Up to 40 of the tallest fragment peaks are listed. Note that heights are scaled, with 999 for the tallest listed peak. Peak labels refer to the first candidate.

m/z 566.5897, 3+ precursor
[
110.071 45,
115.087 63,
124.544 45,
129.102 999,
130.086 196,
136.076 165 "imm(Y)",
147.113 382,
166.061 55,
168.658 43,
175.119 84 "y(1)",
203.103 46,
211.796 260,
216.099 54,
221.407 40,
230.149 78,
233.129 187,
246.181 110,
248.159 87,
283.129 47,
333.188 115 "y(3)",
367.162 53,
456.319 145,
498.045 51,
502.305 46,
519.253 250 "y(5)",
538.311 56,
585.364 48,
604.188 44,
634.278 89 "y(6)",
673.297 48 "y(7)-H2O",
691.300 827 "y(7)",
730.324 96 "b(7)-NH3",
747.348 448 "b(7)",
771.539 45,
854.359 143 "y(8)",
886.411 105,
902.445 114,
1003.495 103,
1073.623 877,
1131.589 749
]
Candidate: KMSQASNPYGDGEASR
Confidence in the match: fairly confident, 90%
PTMs: none; Elemental formula: C68H108N22O27S; Calculated mass: 1696.7475 Da; Explained intensity: 30%; Cleavages seen: 7 of 15; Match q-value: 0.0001; Observed mass: 1696.747 Da; Residues the ladder does not order: K1-N7, G12-E13, A14-S15

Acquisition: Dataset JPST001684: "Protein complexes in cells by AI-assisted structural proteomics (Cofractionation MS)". organism=Bacillus subtilis subsp. subtilis str. 168. Sample details: strain: 168. Enzyme used for proteolysis: trypsin. Instrument = Q Exactive.